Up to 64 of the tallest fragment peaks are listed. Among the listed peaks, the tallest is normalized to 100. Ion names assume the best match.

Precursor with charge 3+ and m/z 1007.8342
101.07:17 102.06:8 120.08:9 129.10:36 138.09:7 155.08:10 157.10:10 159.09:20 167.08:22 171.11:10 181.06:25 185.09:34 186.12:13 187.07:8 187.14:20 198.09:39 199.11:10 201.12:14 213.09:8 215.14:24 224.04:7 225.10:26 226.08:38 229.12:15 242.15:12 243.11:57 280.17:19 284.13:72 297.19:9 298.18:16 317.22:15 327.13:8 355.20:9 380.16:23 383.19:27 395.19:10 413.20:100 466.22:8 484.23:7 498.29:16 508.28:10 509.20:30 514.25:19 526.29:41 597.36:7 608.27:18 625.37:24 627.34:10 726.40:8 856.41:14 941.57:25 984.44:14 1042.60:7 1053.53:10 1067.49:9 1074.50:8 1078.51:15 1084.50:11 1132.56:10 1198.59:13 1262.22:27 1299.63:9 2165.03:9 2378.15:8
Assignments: -
Peptide call: no reliable match

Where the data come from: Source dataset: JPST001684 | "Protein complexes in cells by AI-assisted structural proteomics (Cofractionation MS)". The material is from Bacillus subtilis subsp. subtilis str. 168. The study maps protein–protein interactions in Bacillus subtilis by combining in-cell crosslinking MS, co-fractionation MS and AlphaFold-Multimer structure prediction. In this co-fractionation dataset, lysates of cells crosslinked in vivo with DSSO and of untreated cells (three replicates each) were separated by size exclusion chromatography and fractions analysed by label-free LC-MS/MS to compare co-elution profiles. Proteolysis was carried out with trypsin. MS/MS acquired on Q Exactive.